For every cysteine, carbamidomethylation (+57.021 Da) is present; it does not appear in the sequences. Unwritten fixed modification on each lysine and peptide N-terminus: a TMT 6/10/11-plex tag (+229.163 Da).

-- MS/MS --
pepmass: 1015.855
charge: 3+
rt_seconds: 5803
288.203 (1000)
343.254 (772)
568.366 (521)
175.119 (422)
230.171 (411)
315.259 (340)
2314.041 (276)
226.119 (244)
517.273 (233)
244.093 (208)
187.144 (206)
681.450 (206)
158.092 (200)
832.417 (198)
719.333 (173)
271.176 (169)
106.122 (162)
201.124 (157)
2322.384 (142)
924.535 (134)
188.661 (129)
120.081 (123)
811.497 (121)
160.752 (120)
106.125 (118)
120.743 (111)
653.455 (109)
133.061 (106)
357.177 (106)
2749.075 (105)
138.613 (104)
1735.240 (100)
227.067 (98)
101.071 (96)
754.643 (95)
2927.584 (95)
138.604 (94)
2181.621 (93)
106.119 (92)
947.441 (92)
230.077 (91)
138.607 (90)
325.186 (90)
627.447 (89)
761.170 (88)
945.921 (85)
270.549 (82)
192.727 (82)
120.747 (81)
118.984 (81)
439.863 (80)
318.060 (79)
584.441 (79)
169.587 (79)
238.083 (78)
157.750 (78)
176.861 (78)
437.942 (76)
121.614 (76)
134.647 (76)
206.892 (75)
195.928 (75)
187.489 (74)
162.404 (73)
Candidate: IPQIENLGATLDQFDTIDLSDNDLR 90%
PTMs: only the fixed ones; Calculated mass: 3044.5505 Da; Explained intensity: 59%; Bond coverage: 10 of 24; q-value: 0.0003; Protein match: Probable U2 small nuclear ribonucleoprotein A' (U2A, Q9V4Q8); Residues: 31-55
Fragment assignments: 288.20 is y2 | 343.25 is b1 | 568.37 is b3 | 175.12 is y1 | 230.17 is intact tag | 315.26 is a1 | 226.12 is PQ internal | 517.27 is y4 | 244.09 is EN internal | 681.45 is b4 | 158.09 is y1-NH3 | 832.42 is y7 | 719.33 is y6 | 271.18 is y2-NH3 | 201.12 is LS internal | 924.54 is b6 | 120.08 is imm. F | 653.46 is a4 | 357.18 is IEN internal | 101.07 is imm. Q | 947.44 is y8 | 230.08 is DN internal

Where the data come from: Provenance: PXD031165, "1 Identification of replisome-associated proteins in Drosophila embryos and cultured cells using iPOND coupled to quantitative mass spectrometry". Source species: Drosophila melanogaster. Conditions of this sample: material: whole embryos; time: 3-5 h after egg laying (post-MZT); extract: iPOND streptavidin pull-down of EdU-labelled nascent chromatin; multiplexed conditions: EdU pulse and thymidine chase replicates. The sample was digested using trypsin. The fragmentation method was HCD.